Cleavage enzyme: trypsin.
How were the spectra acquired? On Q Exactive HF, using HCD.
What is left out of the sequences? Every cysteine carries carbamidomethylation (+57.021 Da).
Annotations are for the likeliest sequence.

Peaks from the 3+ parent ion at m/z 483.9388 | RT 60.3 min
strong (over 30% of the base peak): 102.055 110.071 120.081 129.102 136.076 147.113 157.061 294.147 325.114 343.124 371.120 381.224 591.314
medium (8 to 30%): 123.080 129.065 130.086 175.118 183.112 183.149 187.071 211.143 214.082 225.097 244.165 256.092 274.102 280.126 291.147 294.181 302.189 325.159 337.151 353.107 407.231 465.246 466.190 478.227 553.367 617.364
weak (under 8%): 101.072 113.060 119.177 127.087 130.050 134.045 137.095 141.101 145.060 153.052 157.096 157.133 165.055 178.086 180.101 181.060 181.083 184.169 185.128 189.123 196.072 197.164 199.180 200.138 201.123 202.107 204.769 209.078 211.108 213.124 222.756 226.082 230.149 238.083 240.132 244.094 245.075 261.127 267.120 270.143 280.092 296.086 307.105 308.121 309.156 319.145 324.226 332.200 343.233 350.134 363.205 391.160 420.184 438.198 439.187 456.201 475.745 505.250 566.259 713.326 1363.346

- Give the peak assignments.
  147.113: y1+ +K; 294.147: y2+ +M[Oxidation]; 407.231: y3+ +I; 617.364: y5+ +PI; 200.138: b2+ +KA; 363.205: b3+ +Y; 478.227: b4+ +D; 591.314: b5+ +L; 129.102: y1-H2O+; 130.086: y1-NH3+; 230.149: y2-CH4SO+; 343.233: y3-CH4SO+; 553.367: y5-CH4SO+; 183.112: b2-NH3+; 102.055: imm. E; 136.076: imm. Y

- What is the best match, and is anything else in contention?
  KAYDLIEPIIM[Oxidation]K - 99%

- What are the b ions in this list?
  b2, b3, b4 and b5.